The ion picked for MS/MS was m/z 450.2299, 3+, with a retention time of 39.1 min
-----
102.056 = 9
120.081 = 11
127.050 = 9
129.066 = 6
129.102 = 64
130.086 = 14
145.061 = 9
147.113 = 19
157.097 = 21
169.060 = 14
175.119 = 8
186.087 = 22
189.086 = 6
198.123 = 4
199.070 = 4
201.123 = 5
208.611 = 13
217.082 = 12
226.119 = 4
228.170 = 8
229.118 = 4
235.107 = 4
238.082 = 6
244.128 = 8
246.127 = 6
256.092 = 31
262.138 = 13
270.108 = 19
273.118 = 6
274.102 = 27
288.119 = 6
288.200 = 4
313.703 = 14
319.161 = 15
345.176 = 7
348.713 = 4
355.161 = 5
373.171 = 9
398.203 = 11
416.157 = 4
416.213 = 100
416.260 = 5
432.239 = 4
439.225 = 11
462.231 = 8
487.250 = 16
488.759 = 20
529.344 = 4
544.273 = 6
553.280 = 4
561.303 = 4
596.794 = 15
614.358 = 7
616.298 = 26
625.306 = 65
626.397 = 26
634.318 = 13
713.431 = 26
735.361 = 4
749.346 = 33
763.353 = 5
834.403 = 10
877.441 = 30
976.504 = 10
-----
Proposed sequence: VGSEVKDFAPGDK
Probability: 99%
Mods: none; Formula: C59H93N15O21; Calculated monoisotopic mass: 1347.6670 Da; Mass error: +0.6 ppm
Ion assignments:
416.213 y4
625.306 y12++
129.102 a2
749.346 y7
256.092 internal GSE-H2O
877.441 y8
274.102 internal GSE
157.097 b2
488.759 y9++
147.113 y1
270.108 internal PGD
487.250 y5
596.794 y11++
319.161 y3
130.086 y1-NH3
634.318 y6
262.138 y2
208.611 y4++
217.082 internal SE
398.203 y4-H2O
120.081 imm(F)
439.225 y8++
976.504 y9
145.061 internal GS
373.171 b4
127.050 internal GS-H2O
102.056 imm(E)
244.128 b3
462.231 internal KDFA
228.170 internal VK
345.176 a4
544.273 b11++
189.086 internal SE-CO
355.161 b4-H2O
201.123 internal EV-CO
226.119 b3-H2O
553.280 y10++
229.118 internal EV
199.070 internal SE-H2O
Looks chimeric with: GQSPLQIR, charge 2, m/z 449.76; its peaks: y1 175.119, b2 186.087, b3 273.118, y2 288.200, y3 416.260, y4 529.344, y5 626.397, y6 713.431

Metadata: Material from Marchantia polymorpha was analysed. Recorded for this sample: run type: fraction series; material: thallus with rhizoids; pooled conditions: Tak-1, Tak-2, Mpfer-1, Mpmri-1; extract: strong cation exchange fractionation; fraction: SCX fraction 7. Proteins were proteolysed with trypsin. Instrument: Q Exactive Plus; fragmentation: HCD.